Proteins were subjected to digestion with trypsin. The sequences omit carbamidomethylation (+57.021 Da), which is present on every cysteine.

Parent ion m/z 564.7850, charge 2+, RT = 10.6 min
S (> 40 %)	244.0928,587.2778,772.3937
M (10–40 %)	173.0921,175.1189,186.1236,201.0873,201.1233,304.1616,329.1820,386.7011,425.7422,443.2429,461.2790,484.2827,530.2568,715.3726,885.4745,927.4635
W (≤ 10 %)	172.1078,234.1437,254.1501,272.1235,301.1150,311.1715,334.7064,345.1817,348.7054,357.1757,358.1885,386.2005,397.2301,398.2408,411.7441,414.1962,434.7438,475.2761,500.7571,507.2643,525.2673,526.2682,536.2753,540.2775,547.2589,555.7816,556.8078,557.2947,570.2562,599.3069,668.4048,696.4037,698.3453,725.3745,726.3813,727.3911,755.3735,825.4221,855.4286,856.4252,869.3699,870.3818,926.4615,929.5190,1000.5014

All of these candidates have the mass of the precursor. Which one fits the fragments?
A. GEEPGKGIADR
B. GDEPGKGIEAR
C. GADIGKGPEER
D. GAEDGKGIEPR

GADIGKGPEER, choice C.

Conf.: high, 99%
Identified fragments:
  175.1189 y1
  304.1616 y2
  530.2568 y4
  587.2778 y5
  715.3726 y6
  358.1885 y6^2
  772.3937 y7
  386.7011 y7^2
  885.4745 y8
  443.2429 y8^2
  1000.5014 y9
  500.7571 y9^2
  536.2753 y10^2
  244.0928 b3
  357.1757 b4
  414.1962 b5
  570.2562 y5-NH3
  698.3453 y6-NH3
  755.3735 y7-NH3
  525.2673 b6-NH3
  329.1820 a4
  386.2005 a5
  555.7816 precursor-H2O^2
  186.1236 GK internal